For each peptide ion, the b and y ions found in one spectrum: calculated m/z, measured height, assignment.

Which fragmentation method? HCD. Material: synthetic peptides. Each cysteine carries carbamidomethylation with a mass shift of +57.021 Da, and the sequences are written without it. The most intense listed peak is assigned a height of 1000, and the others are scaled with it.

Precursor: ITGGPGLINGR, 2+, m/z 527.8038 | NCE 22
[215.14,651] "b(2)"
[232.14,47] "y(2)"
[329.18,209] "b(4)"
[346.18,140] "y(3)"
[363.72,302] "y(7)++"
[392.23,93] "y(8)++"
[420.74,372] "y(9)++"
[459.27,302] "y(4)"
[471.26,535] "y(10)++"
[483.26,47] "b(6)"
[572.35,70] "y(5)"
[596.34,116] "b(7)"
[629.37,70] "y(6)"
[709.42,47] "b(8)"
[726.43,442] "y(7)"
[783.45,116] "y(8)"
[840.47,1000] "y(9)"
[941.52,209] "y(10)"

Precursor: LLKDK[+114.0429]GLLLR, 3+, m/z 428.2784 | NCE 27
[175.12,70] "y(1)"
[227.18,70] "b(2)"
[288.20,100] "y(2)"
[356.72,20] "b(5)++"
[401.29,250] "y(3)"
[407.27,20] "y(6)++"
[441.77,10] "b(7)++"
[464.78,20] "y(7)++"
[470.30,30] "b(4)"
[514.37,70] "y(4)"
[528.83,1000] "y(8)++"
[571.39,190] "y(5)"
[585.37,960] "y(9)++"
[712.44,20] "b(5)"
[769.46,50] "b(6)"
[813.53,40] "y(6)"
[882.54,30] "b(7)"
[928.56,110] "y(7)"

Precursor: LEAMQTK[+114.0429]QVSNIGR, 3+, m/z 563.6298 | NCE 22
[232.14,50] "y(2)"
[243.13,360] "b(2)"
[273.65,10] "y(5)++"
[314.17,110] "b(3)"
[323.19,10] "y(6)++"
[345.22,20] "y(3)"
[387.22,50] "y(7)++"
[445.21,20] "b(4)"
[458.73,30] "b(7)++"
[459.27,60] "y(4)"
[508.29,60] "y(8)++"
[522.76,80] "b(8)++"
[546.30,350] "y(5)"
[558.81,130] "y(9)++"
[572.29,60] "b(9)++"
[573.27,50] "b(5)"
[615.81,20] "b(10)++"
[622.84,100] "y(10)++"
[645.37,180] "y(6)"
[674.32,50] "b(6)"
[688.36,180] "y(11)++"
[723.88,1000] "y(12)++"
[773.43,130] "y(7)"
[788.40,260] "y(13)++"
[916.46,20] "b(7)"
[1044.51,20] "b(8)"
[1116.61,20] "y(9)"

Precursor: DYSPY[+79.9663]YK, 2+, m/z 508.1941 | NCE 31
[147.11,50] "y(1)"
[279.10,380] "b(2)"
[310.18,130] "y(2)"
[325.63,240] "y(4)++"
[366.13,70] "b(3)"
[369.15,110] "y(5)++"
[553.21,200] "y(3)"
[650.26,960] "y(4)"
[737.29,1000] "y(5)"

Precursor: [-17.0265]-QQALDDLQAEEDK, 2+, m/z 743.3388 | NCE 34
[147.11,140] "y(1)"
[240.10,650] "b(2)"
[262.14,180] "y(2)"
[311.14,1000] "b(3)"
[391.18,140] "y(3)"
[424.22,130] "b(4)"
[520.22,150] "y(4)"
[539.25,60] "b(5)"
[591.26,340] "y(5)"
[654.27,70] "b(6)"
[719.32,140] "y(6)"
[832.40,130] "y(7)"
[947.43,180] "y(8)"
[966.45,20] "b(9)"
[1062.46,340] "y(9)"
[1175.54,60] "y(10)"
[1246.58,30] "y(11)"

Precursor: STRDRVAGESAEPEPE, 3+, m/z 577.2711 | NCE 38
[148.06,30] "y(1)"
[245.11,1000] "y(2)"
[345.19,10] "b(3)"
[460.22,50] "b(4)"
[486.75,60] "b(9)++"
[530.26,60] "b(10)++"
[565.78,90] "b(11)++"
[616.32,240] "b(5)"
[630.30,480] "b(12)++"
[678.83,150] "b(13)++"
[743.35,370] "b(14)++"

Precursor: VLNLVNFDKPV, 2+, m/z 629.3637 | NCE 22
[213.16,410] "b(2)"
[215.14,1000] "y(2)"
[327.20,320] "b(3)"
[343.23,80] "y(3)"
[440.29,410] "b(4)"
[458.26,80] "y(4)"
[523.29,210] "y(9)++"
[539.36,230] "b(5)"
[570.82,170] "b(10)++"
[605.33,140] "y(5)"
[653.40,80] "b(6)"
[719.37,540] "y(6)"
[800.47,70] "b(7)"
[818.44,440] "y(7)"
[915.49,110] "b(8)"
[931.52,140] "y(8)"
[1043.59,330] "b(9)"
[1045.57,670] "y(9)"